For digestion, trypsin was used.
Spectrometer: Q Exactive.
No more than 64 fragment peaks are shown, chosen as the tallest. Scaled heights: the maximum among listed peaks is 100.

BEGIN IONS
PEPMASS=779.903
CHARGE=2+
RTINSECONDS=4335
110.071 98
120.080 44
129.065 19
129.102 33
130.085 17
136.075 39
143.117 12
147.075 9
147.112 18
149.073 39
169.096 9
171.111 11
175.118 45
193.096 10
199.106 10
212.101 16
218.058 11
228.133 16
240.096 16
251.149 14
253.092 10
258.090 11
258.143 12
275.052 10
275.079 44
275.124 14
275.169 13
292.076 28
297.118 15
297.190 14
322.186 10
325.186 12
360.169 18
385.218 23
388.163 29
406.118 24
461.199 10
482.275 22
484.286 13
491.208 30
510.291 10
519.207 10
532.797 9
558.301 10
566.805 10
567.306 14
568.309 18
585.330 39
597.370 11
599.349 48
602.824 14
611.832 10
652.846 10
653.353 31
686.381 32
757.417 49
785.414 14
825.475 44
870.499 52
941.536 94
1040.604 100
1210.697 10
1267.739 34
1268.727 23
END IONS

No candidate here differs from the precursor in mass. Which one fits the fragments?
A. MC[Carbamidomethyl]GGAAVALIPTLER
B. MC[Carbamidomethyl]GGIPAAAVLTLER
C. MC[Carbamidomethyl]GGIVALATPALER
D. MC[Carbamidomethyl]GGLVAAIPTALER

C = MC[Carbamidomethyl]GGIVALATPALER.

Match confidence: 0.99
Fragment ions:
- y1, 175.118
- y5, 585.330
- y6, 686.381
- y7, 757.417
- y8, 870.499
- y9, 941.536
- y10, 1040.604
- y12, 1210.697
- y13, 1267.739
- b2, 292.076
- b4, 406.118
- b5, 519.207
- y5-NH3, 568.309
- a5, 491.208
- int(GGI), 228.133
- int(C[Carbamidomethyl]GG), 275.079
- int(C[Carbamidomethyl]GGI), 388.163
Further peaks fit a co-eluting peptide: RIDVILDHTSATLLGEPGGLQK, 3+, precursor 778.43. Ions: y1 147.112, y2 275.169, b3 385.218, b4 484.286, b5 597.370, y6 599.349, y8 785.414, b7 825.475